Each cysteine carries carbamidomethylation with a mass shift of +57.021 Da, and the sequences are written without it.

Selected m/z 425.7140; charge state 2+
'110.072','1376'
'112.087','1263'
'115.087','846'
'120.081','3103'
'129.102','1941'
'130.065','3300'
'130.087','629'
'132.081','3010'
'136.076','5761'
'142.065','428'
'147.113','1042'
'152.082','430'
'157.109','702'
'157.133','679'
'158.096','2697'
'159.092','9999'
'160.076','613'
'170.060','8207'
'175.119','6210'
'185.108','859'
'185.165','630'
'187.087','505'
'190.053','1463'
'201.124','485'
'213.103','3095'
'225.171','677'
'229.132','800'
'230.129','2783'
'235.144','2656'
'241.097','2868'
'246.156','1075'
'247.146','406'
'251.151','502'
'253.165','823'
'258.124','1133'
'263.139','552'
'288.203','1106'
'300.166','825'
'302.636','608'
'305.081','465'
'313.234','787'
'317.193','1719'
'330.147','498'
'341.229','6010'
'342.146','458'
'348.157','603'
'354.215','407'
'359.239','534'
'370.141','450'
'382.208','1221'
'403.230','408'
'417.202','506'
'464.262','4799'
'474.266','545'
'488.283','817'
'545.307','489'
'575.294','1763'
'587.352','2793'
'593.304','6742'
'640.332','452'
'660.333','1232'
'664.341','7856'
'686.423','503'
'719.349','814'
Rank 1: WAEFAAR (0.99)
Calculated monoisotopic mass: 849.4133 Da
Precursor mass error: +0.1 ppm
Intensity explained: 44%
Bond coverage: 6 of 6
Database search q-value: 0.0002
Assignments:
immonium R-NH3: 112.087
immonium F: 120.081
y1-H2O: 157.109
immonium W: 159.092
y1: 175.119
y2-NH3: 229.132
a2: 230.129
y2: 246.156
b2: 258.124
y3-NH3: 300.166
y3: 317.193
int(AEF-H2O): 330.147
int(AEF): 348.157
prec-NH3(2+): 417.202
y4: 464.262
y5-H2O: 575.294
y5: 593.304
y6: 664.341

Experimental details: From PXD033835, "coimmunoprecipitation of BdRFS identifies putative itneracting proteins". The specimen is from Brachypodium distachyon. Experimental condition: material: leaf; health: healthy; extract: co-immunoprecipitation eluate, in-gel trypsin digest. Peptides were generated by digestion with trypsin. Fragmentation by HCD; spectra measured on Q Exactive HF.